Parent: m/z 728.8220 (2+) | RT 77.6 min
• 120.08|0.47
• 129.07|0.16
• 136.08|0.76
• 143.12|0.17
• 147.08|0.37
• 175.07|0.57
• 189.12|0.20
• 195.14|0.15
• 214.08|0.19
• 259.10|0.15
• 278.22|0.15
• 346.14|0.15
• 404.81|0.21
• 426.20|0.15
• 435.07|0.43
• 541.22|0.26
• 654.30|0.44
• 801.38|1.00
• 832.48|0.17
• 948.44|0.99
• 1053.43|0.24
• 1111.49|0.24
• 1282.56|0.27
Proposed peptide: SSGNYFFLDNTGI, carrying a sodium ion in place of a proton (+21.982 Da) at an undetermined site
Confidence: 90%
Source protein: Translation initiation factor RLI1 (RLI1, Q03195) | Location: 596-608
Assignments:
• 120.08|0.47 "imm F"
• 129.07|0.16 "n/a"
• 136.08|0.76 "imm Y"
• 143.12|0.17 "n/a"
• 147.08|0.37 "a2"
• 175.07|0.57 "b2"
• 189.12|0.20 "y2"
• 195.14|0.15 "n/a"
• 214.08|0.19 "b3-H2O"
• 259.10|0.15 "internal SGN"
• 278.22|0.15 "n/a"
• 346.14|0.15 "b4"
• 404.81|0.21 "n/a"
• 426.20|0.15 "n/a"
• 435.07|0.43 "n/a"
• 541.22|0.26 "y5"
• 654.30|0.44 "y6"
• 801.38|1.00 "y7"
• 832.48|0.17 "n/a"
• 948.44|0.99 "y8"
• 1053.43|0.24 "b9"
• 1111.49|0.24 "y9"
• 1282.56|0.27 "y11"

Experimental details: Sample organism: Saccharomyces cerevisiae. Conditions of this sample: strain: BY4741; material: cells; genotype: ARD1-protein A tagged; treatment: bait Ard1p (NatA); extract: IgG affinity purification of translating ribosomes (sel-TRAP). Proteins were cut into peptides with trypsin. Acquisition: HCD on Q Exactive.